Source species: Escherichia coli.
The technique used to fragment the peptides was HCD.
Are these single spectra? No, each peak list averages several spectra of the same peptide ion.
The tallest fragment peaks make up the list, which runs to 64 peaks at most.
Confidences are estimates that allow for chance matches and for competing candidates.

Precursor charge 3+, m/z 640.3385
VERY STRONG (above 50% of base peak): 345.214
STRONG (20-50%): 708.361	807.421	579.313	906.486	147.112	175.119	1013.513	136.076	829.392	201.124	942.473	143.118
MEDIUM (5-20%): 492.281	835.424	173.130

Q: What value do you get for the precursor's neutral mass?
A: M = (m/z − 1.00728) × 3 = 1917.994 Da.

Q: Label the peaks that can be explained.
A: y1 = 147.112, y3 = 345.214, y4 = 492.281, y5 = 579.313, y6 = 708.361, y7 = 807.421, b7 = 829.392, y8 = 906.486, b8 = 942.473, b9 = 1013.513

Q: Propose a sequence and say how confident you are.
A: VKDDLQ(deam)ELAVVESFPTK
Probability: 99%
Alternatives: none

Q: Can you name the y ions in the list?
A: y1, y3, y4, y5, y6, y7 and y8.